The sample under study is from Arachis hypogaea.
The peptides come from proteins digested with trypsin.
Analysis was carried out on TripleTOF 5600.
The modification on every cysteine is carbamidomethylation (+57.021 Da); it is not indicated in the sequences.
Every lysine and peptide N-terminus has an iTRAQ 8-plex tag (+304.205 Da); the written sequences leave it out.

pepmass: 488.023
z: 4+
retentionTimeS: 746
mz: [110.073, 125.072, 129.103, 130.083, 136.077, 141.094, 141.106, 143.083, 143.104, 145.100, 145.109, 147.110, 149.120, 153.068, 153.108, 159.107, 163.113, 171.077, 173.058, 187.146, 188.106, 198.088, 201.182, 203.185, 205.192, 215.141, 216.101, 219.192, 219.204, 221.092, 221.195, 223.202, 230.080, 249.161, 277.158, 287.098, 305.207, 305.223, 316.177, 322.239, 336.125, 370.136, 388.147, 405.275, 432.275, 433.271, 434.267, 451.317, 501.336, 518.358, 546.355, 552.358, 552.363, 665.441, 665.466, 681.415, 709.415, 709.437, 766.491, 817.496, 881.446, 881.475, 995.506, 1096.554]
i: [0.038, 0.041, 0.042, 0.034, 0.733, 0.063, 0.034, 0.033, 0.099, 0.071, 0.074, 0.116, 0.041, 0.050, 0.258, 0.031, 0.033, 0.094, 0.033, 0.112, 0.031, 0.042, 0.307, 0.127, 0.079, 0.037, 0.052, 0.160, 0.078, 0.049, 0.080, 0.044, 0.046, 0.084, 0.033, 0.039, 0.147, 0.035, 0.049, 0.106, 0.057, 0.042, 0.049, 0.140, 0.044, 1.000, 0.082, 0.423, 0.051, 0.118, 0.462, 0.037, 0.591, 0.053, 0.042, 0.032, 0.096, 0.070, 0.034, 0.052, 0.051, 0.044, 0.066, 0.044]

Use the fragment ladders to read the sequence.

The precursor, m/z 488.023 with charge state 4+, has neutral mass 1948.063 Da.

y ions read from the C-terminal end; the starting point is water plus a proton (19.018):
y1 451.317: +432.299 = K(+304.21)
y2 552.363: +101.046 = T
y3 665.441: +113.078 = L/I
y4 766.491: +101.050 = T
Subtracting the last y ion from MH+: 1182.58 = residues not identified by this step

b series, read from the N-terminus, starting from a proton (1.007):
b1 433.271: +432.264 = Q with the terminal +304.21
b2 546.355: +113.084 = L/I
b3 709.415: +163.060 = Y
b 995.506: +286.091 = residues not identified by this step
b 1096.554: +101.048 = T

The complement of y 766.491 lies 87.03 from b 1096.554: S

These steps get as far as QLY[gap 286.091]TSTLTK, leaving the gaps open. Any L could be I.

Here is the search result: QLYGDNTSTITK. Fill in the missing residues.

286.091 Da is GDN, whose residues add up to 286.091.
Calculated mass 1948.073 Da; observed 1948.063 Da.

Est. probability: 99%
Ions assigned:
433.271	b_1
136.077	imm Y
552.363	y_2
546.355	b_2
451.317	y_1
305.207	cleaved tag
405.275	a_1
518.358	a_2
187.146	internal-TI-CO
709.415	b_3
249.161	internal-LY-CO
434.267	b_1 isotope
995.506	b_6
665.441	y_3
216.101	internal-NT
388.147	internal-GDNT
221.092	internal-YG
230.080	internal-DN
1096.554	b_7
198.088	internal-NT-H2O
287.098	internal-GDN
215.141	internal-TI
766.491	y_4
277.158	internal-LY
173.058	internal-GD
681.415	a_3
188.106	internal-NT-CO